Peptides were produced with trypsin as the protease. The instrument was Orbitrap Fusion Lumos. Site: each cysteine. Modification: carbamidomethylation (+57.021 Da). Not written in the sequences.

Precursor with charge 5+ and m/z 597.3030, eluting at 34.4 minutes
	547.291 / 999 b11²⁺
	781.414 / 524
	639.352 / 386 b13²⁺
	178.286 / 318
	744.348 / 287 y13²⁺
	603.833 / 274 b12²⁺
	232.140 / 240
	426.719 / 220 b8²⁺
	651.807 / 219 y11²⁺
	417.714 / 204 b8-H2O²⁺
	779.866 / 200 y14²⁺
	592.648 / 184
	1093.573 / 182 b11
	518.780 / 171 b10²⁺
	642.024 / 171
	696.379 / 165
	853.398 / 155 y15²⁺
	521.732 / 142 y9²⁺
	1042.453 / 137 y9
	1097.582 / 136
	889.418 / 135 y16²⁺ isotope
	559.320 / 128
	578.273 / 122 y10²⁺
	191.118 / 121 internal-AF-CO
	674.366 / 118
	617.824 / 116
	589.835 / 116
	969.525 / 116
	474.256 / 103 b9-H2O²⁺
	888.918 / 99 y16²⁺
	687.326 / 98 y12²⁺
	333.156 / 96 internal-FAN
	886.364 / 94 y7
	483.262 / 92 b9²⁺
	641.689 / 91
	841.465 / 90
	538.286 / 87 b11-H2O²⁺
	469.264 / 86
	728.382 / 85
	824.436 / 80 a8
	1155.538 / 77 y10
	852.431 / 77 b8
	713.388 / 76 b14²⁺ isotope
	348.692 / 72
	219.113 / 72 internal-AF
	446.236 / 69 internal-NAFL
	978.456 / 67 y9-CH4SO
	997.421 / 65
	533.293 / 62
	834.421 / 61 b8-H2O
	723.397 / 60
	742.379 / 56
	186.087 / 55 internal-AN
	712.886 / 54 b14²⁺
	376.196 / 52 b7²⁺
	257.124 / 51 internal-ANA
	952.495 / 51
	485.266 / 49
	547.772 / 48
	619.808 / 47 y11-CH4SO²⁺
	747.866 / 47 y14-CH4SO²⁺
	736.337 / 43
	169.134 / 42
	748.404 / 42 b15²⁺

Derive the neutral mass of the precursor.
2981.479 Da; that is (m/z − 1.00728) times 5.

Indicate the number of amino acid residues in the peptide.
28 residues long.

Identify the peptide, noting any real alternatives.
ERVHSAATIAGIAFANAFLGVCHSM(ox)AHK (near certain, 99%)

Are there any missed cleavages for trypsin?
Missed cleavages: 1; C-terminal to R2.